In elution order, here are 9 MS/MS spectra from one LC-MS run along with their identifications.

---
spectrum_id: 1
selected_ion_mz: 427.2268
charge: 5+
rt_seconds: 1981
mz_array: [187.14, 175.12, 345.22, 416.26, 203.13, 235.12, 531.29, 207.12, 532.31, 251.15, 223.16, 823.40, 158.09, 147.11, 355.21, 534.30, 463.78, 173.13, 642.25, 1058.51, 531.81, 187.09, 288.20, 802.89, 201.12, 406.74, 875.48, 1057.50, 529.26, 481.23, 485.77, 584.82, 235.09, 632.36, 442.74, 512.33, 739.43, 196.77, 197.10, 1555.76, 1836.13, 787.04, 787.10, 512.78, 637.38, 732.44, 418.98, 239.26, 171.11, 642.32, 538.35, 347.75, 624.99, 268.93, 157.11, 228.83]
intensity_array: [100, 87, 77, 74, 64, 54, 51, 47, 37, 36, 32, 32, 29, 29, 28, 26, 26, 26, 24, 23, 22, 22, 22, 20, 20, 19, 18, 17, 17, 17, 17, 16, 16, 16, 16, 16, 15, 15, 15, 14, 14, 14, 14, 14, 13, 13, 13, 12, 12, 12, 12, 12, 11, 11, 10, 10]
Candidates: {"LSTGRPIVNHPHYEDAGLR": 0.90}
Formula: C93H146N30O28
Error: +2.5 ppm
Bond coverage: 8 of 18
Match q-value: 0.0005
Protein's organism: Dicentrarchus labrax
Annotated peaks:
y1-H2O+ 157.11
y1-NH3+ 158.09
a2+ 173.13
y1+ 175.12
b2+ 201.12
y2+ 288.20
y3+ 345.22
y4+ 416.26
y9++ 529.26
y5+ 531.29
internal-PHYED 642.25
y6-H2O+ 642.32
y7+ 823.40
y9+ 1057.50

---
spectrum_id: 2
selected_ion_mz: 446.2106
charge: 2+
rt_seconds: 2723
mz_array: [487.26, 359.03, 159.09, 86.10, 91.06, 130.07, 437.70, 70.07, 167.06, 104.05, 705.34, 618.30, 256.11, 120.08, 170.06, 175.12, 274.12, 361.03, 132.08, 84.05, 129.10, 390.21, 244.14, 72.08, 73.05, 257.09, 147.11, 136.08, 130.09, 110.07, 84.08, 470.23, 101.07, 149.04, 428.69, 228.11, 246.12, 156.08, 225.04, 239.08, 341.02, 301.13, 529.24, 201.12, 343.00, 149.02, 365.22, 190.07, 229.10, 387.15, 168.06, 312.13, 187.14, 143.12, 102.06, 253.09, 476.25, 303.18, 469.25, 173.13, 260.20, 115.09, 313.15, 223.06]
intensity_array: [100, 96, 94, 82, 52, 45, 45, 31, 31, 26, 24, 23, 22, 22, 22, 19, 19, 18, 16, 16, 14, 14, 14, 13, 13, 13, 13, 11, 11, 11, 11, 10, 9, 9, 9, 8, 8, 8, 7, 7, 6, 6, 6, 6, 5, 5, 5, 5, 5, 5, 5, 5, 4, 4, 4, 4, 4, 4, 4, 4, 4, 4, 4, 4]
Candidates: {"WSMPSGAR": 0.99}
Formula: C38H58N12O11S
Error: -0.3 ppm
Bond coverage: 6 of 7
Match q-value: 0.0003
Protein's organism: Dicentrarchus labrax
Annotated peaks:
imm. P 70.07
imm. M 104.05
imm. W 159.09
y1+ 175.12
y5++ 244.14
a2+ 246.12
b2-H2O+ 256.11
b2+ 274.12
y3+ 303.18
internal-PSGA 313.15
b3-H2O+ 387.15
y4+ 390.21
parent-NH3++ 437.70
y5-H2O+ 469.25
y5-NH3+ 470.23
y5+ 487.26
y6+ 618.30
y7+ 705.34

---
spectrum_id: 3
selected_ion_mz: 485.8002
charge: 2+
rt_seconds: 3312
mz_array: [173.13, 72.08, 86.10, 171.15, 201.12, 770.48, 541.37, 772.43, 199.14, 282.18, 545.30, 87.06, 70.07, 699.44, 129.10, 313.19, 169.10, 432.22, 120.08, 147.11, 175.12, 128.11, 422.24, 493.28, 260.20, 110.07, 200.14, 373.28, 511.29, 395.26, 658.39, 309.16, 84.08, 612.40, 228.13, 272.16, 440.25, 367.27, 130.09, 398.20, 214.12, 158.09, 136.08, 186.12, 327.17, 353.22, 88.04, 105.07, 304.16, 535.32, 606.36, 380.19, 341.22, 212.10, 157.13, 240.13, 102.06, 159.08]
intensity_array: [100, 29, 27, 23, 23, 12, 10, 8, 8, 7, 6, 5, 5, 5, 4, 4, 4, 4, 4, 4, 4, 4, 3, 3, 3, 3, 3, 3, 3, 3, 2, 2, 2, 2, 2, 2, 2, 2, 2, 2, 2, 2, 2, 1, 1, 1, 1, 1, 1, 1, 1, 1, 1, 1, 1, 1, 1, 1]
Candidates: {"SIASAPALIK": 0.99}
Formula: C44H79N11O13
Error: -0.0 ppm
Bond coverage: 7 of 9
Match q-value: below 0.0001
Protein's organism: Dicentrarchus labrax
Annotated peaks:
imm. P 70.07
imm. K-NH3 84.08
imm. L/I 86.10
y1-H2O+ 129.10
y1-NH3+ 130.09
y1+ 147.11
internal-AS 159.08
internal-AP 169.10
a2+ 173.13
b2+ 201.12
internal-APA 240.13
y2+ 260.20
b3+ 272.16
internal-PAL 282.18
internal-ASAP 327.17
y7-H2O++ 341.22
internal-APAL 353.22
y3+ 373.28
internal-PALI 395.26
y5+ 541.37
y6+ 612.40
y7+ 699.44
y8+ 770.48

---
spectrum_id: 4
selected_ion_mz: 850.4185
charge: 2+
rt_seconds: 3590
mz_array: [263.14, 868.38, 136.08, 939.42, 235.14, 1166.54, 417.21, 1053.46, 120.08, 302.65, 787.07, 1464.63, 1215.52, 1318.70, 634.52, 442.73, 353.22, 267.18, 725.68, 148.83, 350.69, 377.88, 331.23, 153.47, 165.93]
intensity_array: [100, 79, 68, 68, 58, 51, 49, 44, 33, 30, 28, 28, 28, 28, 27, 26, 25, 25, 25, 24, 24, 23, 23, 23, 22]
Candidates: {"VYATVLNAGNNTDGYK": 0.90}
Formula: C74H114N20O26
Error: +0.7 ppm
Bond coverage: 5 of 15
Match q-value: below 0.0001
Annotated peaks:
imm. Y 136.08
a2+ 235.14
b2+ 263.14
b4-H2O+ 417.21
y8+ 868.38
y9+ 939.42
y10+ 1053.46
y11+ 1166.54

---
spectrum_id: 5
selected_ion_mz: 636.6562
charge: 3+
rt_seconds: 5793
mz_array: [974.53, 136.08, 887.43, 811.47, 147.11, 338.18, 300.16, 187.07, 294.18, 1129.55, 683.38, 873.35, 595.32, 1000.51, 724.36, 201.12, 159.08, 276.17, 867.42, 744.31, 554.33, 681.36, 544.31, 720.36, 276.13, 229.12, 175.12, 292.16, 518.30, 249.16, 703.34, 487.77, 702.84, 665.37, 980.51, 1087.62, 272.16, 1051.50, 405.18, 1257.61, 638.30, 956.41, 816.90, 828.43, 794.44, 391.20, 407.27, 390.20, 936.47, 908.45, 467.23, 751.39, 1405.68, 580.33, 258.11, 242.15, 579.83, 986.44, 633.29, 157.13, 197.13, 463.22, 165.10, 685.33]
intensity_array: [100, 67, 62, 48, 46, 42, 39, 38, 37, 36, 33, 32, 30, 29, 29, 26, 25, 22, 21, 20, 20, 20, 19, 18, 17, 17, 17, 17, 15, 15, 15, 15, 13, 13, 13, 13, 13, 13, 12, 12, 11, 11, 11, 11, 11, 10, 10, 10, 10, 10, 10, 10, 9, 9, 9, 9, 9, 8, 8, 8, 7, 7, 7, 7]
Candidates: {"FKDIFQEIYEKEYR": 0.99}
Formula: C90H130N20O26
Error: +0.1 ppm
Bond coverage: 12 of 13
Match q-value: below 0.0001
Protein's organism: Dicentrarchus labrax
Annotated peaks:
imm. Y 136.08
y1+ 175.12
b2+ 276.17
y2+ 338.18
b3+ 391.20
internal-FQE 405.18
y3+ 467.23
y4+ 595.32
y10++ 702.84
y10++ isotope 703.34
y5+ 724.36
y12++ 816.90
b13++ 867.42
y6+ 887.43
b7+ 908.45
y7+ 1000.51
y8+ 1129.55
y9+ 1257.61
Further peaks fit a co-eluting peptide: DAIYKEFIFK [z=2] - y1+ 147.11, b2+ 187.07, y2+ 294.18, b3+ 300.16, y3+ 407.27, b4+ 463.22, y4+ 554.33, y5+ 683.38, b6+ 720.36, y6+ 811.47, y7+ 974.53, b8+ 980.51, y8+ 1087.62

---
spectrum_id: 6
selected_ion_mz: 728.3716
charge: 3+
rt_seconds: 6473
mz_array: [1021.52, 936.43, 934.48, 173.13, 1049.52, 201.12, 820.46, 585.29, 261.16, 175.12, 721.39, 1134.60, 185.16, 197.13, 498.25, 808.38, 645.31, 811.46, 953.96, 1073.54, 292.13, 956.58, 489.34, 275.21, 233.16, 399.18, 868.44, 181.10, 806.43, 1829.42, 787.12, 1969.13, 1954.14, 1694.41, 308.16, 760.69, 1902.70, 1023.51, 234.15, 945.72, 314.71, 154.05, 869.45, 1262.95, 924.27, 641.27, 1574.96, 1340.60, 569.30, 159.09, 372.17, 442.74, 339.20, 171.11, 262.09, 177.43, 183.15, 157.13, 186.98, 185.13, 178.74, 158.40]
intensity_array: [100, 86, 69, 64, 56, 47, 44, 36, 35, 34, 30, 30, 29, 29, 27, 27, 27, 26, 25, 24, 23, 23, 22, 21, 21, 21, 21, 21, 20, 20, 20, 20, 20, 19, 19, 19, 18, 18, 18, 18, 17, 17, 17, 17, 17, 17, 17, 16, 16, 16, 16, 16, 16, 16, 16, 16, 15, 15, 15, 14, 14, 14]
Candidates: {"NFHVFYQLLSGASDDTLKK": 0.90}
Formula: C100H151N25O30
Error: -5.9 ppm
Bond coverage: 11 of 18
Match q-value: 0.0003
Protein's organism: Dicentrarchus labrax
Annotated peaks:
y2+ 275.21
b3+ 399.18
y4+ 489.34
b4+ 498.25
b5+ 645.31
y7+ 806.43
b6+ 808.38
y9+ 934.48
b7+ 936.43
y10+ 1021.52
b8+ 1049.52
y11+ 1134.60

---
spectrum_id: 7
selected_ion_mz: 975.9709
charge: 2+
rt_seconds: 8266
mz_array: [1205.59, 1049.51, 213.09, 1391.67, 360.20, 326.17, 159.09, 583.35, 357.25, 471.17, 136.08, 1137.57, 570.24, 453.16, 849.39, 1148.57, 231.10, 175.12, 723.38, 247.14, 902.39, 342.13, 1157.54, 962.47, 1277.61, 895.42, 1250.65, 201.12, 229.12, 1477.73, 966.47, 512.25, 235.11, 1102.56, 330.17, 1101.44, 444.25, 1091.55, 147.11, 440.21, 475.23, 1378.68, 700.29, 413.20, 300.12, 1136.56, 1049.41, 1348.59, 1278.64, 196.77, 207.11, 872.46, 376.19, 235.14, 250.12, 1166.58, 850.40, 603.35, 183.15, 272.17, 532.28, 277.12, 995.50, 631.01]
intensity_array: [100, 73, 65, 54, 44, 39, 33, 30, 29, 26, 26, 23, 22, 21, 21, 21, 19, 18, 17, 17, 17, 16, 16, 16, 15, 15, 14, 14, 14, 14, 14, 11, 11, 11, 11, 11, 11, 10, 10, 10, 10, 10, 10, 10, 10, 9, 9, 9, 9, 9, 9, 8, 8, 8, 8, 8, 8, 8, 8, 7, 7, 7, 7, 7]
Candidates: {"FSPDLWGVSLC(cam)TIDGQR": 0.99}
Formula: C86H131N23O27S
Error: -1.7 ppm
Bond coverage: 10 of 16
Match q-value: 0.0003
Protein's organism: Dicentrarchus labrax
Annotated peaks:
imm. W 159.09
y1+ 175.12
a2+ 207.11
b2+ 235.11
internal-SPD 300.12
internal-PDL 326.17
internal-TID 330.17
y3+ 360.20
internal-SPDL 413.20
y4+ 475.23
internal-PDLW 512.25
y7+ 849.39
y15-NH3++ 850.40
y8+ 962.47
y9+ 1049.51
b10+ 1102.56
y10+ 1148.57
y11+ 1205.59
y12+ 1391.67

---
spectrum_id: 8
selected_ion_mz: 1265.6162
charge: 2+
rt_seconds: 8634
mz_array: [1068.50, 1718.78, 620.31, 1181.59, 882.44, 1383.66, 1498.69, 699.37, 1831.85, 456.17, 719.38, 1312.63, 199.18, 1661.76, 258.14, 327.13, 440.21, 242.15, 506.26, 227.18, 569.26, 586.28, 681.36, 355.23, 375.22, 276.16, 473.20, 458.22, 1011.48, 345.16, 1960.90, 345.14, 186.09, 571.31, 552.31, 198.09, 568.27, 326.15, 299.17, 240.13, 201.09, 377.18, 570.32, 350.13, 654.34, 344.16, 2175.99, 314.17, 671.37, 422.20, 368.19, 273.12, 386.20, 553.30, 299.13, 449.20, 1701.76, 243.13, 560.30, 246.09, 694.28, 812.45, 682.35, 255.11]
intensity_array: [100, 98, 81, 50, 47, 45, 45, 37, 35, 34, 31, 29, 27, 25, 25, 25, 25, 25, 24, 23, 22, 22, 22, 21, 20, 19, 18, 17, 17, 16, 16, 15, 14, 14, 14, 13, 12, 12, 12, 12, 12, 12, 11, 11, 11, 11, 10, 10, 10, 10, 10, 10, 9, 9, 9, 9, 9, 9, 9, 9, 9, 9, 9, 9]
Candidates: {"ILQGSAELGYDAMLGEYVNMVEK": 0.99}
Formula: C111H176N26O37S2
Error: +1.9 ppm
Bond coverage: 18 of 22
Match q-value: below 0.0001
Protein's organism: Dicentrarchus labrax
Annotated peaks:
internal-QG 186.09
a2+ 199.18
internal-AE 201.09
b2+ 227.18
internal-LQ 242.15
internal-EL 243.13
internal-NM 246.09
internal-QGS-H2O 255.11
y2-H2O+ 258.14
internal-QGS 273.12
y2+ 276.16
internal-LQG 299.17
internal-AEL 314.17
internal-QGSA 344.16
internal-GSAE 345.14
internal-VNM 345.16
internal-YDA 350.13
b3+ 355.23
y3+ 375.22
internal-YVN 377.18
internal-LQGS 386.20
internal-LGYD 449.20
y4+ 506.26
b6-H2O+ 552.31
b6-NH3+ 553.30
b6+ 570.32
y5+ 620.31
a7+ 671.37
b7-H2O+ 681.36
b7-NH3+ 682.35
b7+ 699.37
y6+ 719.38
b8+ 812.45
y7+ 882.44
y8+ 1011.48
y9+ 1068.50
y10+ 1181.59
y11+ 1312.63
y12+ 1383.66
y13+ 1498.69
y14+ 1661.76
y15-NH3+ 1701.76
y15+ 1718.78
y16+ 1831.85
y17+ 1960.90
y20+ 2175.99

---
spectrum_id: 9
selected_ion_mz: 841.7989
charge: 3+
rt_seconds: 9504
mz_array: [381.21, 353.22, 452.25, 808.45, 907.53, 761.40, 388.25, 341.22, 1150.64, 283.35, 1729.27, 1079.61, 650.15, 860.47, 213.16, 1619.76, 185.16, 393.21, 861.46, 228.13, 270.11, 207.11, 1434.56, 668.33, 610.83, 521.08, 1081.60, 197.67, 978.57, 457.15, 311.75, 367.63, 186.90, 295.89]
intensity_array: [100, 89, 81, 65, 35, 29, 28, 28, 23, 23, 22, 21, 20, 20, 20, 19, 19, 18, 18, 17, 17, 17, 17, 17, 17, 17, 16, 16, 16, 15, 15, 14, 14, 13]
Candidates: {"(pyro)-QIGVAYITATSTALATAVGLNLYTK": 0.90}
Formula: C115H187N27O36
Error: +4.6 ppm
Bond coverage: 7 of 24
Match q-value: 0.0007
Protein's organism: Dicentrarchus labrax
Annotated peaks:
b2-H2O+ 207.11
internal-LN 228.13
internal-LNL 341.22
a4+ 353.22
b4+ 381.21
y3-H2O+ 393.21
b5+ 452.25
y7+ 808.45
y8+ 907.53
y9+ 978.57
y10+ 1079.61
y11+ 1150.64

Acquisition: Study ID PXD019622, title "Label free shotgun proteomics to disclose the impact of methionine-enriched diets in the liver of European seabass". The origin of the sample is Dicentrarchus labrax. Recorded for this sample: material: liver; time: 85 days of feeding. The digest was prepared with trypsin. Spectra were acquired on Q Exactive.